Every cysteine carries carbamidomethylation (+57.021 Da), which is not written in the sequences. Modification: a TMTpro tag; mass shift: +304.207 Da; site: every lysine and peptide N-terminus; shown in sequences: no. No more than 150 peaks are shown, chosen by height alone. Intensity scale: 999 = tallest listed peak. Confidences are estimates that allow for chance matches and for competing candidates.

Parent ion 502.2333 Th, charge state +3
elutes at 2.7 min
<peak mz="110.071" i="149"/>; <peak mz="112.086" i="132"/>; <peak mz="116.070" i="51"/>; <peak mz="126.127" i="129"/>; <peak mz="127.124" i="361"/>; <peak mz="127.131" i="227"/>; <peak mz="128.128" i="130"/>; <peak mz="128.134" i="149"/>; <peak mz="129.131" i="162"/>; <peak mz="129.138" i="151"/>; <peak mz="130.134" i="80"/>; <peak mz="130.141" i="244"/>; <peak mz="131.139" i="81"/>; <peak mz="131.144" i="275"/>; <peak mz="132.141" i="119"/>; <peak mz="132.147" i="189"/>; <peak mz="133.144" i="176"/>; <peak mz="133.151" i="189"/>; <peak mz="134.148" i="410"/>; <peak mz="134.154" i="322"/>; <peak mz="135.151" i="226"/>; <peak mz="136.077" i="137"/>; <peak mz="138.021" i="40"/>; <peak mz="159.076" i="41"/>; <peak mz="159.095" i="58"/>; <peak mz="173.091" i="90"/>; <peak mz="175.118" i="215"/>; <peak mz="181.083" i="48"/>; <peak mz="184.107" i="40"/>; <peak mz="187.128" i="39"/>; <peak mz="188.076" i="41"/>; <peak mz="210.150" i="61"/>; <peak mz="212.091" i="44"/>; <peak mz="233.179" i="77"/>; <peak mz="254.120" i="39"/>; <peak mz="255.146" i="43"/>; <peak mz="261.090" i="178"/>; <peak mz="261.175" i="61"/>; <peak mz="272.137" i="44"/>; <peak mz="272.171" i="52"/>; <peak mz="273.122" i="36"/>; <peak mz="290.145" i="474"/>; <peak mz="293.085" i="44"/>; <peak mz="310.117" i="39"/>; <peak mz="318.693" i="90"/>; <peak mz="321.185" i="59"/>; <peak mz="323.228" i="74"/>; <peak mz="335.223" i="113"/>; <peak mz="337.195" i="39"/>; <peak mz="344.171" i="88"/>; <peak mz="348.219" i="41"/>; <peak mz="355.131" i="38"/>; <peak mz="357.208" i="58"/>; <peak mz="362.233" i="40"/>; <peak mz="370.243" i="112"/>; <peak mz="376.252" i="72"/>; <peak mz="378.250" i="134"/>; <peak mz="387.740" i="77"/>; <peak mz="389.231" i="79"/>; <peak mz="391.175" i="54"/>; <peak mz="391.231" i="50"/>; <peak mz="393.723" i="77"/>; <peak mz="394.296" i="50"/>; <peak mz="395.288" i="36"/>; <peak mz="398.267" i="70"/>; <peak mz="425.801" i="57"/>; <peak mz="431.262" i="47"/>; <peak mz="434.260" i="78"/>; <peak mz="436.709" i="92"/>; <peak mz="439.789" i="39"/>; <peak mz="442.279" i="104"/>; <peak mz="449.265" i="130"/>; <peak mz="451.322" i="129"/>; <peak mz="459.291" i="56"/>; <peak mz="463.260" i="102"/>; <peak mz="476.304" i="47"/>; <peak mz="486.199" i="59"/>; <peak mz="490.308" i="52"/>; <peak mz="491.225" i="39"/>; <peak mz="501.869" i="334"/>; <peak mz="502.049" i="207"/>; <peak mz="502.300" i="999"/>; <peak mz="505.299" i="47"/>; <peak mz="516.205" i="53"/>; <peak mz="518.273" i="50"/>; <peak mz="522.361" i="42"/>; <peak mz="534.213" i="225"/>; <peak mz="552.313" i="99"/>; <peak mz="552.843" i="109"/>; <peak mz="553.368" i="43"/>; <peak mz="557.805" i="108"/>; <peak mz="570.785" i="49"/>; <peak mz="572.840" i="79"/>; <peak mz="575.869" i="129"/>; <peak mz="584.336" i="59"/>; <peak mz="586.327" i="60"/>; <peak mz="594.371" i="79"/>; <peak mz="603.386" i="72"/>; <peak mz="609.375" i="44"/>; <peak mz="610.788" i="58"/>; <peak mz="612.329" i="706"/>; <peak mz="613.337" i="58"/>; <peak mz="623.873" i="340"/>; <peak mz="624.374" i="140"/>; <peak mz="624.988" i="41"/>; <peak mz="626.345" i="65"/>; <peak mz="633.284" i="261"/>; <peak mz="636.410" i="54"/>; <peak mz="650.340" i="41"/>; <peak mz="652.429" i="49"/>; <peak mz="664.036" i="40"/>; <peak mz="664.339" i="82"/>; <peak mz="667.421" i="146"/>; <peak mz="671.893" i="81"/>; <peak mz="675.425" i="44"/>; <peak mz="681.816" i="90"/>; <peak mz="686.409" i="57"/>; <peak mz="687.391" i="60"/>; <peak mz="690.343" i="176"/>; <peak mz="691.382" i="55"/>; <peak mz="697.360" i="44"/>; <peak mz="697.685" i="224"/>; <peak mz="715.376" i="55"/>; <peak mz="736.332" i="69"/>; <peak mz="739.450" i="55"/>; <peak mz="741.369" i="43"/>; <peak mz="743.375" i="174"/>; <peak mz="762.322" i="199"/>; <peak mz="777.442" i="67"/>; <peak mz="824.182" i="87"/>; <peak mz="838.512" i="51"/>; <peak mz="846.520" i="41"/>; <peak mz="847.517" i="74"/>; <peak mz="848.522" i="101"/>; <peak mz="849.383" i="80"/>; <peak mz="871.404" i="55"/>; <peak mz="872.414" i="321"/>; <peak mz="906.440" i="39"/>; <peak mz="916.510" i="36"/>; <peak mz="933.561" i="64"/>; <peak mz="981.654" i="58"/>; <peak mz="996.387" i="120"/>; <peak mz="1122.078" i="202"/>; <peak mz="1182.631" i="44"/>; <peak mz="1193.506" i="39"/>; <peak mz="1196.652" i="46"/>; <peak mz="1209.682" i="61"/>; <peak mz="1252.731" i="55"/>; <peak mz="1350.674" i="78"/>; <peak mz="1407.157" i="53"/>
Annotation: y1 +R = 175.118; y2 +N(deam) = 290.145; y4 +ED = 534.213; y5 +V = 633.284; y6 +E = 762.322; b1 +G = 362.233; b2 +S = 449.265; b3 +Y = 612.329; b4 +M = 743.375; b5 +E = 872.414; y2-17 = 273.122; y4-18 = 516.205; b2-18 = 431.262; a3 = 584.336; a4 = 715.376; immonium R-17 = 112.086; immonium Y = 136.077; reporter ion = 126.127; reporter ion = 127.124; reporter ion = 127.131; reporter ion = 128.128; reporter ion = 128.134; reporter ion = 129.131; reporter ion = 129.138; reporter ion = 130.134; reporter ion = 130.141; reporter ion = 131.139; reporter ion = 131.144; reporter ion = 132.141; reporter ion = 132.147; reporter ion = 133.144; reporter ion = 133.151; reporter ion = 134.148; reporter ion = 134.154; reporter ion = 135.151; b3 M+1 = 613.337
Best match: GSYMEVEDN(deam)R
Confidence: very high, 99%
Other possibilities: none close
PTMs: deamidation on N9
Chemical formula: C56[13C]7H98N14[15N]2O24S
Precursor mass error: -3.7 ppm
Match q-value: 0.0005
Taxon: Homo sapiens
Observed mass: 1503.678 Da
Stretches of unproven order: E7-D8

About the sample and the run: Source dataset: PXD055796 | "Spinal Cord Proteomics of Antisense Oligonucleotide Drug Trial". The sample material stems from Homo sapiens. Experimental condition: run type: fraction series; material: spinal cord tissue; extract: high-pH reversed-phase peptide fraction; fraction: 23. The proteins had been digested by trypsin. Acquisition: HCD on Orbitrap Astral.